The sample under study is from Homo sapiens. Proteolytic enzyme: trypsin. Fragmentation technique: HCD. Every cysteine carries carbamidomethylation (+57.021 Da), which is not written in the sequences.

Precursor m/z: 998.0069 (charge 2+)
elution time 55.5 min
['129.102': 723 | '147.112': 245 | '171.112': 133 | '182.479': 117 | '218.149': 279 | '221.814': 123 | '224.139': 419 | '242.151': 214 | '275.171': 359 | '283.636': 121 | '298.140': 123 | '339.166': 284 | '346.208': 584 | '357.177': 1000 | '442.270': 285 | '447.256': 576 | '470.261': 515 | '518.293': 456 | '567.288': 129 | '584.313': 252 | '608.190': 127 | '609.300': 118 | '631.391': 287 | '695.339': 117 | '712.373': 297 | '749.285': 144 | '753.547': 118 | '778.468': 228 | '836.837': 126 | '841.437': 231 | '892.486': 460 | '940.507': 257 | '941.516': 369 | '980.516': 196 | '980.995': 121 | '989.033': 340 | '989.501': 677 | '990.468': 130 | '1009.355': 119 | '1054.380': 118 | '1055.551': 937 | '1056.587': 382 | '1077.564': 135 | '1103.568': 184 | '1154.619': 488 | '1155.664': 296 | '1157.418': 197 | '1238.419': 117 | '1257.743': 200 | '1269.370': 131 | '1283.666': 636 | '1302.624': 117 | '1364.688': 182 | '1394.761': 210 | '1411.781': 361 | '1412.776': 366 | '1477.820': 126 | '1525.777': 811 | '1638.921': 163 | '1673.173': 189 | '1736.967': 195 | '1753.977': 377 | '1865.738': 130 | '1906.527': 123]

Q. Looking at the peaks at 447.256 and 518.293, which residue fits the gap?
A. Between the peaks lies a gap of 71.037, matching alanine (A), for which the residue mass is 71.037.

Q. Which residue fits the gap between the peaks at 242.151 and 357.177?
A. It works out to 115.026, which fits aspartate (D) (residue mass 115.027).

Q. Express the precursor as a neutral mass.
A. 1993.999 Da, the result of (m/z minus 1.00728) times 2.

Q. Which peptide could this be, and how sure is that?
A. [Acetyl]-AKDINQEVYNFLATAGAK - 99%

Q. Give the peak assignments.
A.
| m/z | ion |
|---|---|
| 129.102 | y1-H2O |
| 147.112 | y1 |
| 218.149 | y2 |
| 224.139 | b2-H2O |
| 242.151 | b2 |
| 275.171 | y3 |
| 339.166 | b3-H2O |
| 346.208 | y4 |
| 357.177 | b3 |
| 447.256 | y5 |
| 470.261 | b4 |
| 518.293 | y6 |
| 695.339 | b6-NH3 |
| 892.486 | y9 |
| 989.501 | precursor-NH3^2 |
| 1055.551 | y10 |
| 1154.619 | y11 |
| 1283.666 | y12 |
| 1525.777 | y14 |

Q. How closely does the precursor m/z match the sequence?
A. The expected m/z is 998.0127, making the error -5.8 ppm.

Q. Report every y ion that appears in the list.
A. y1, y2, y3, y4, y5, y6, y9, y10, y11, y12 and y14.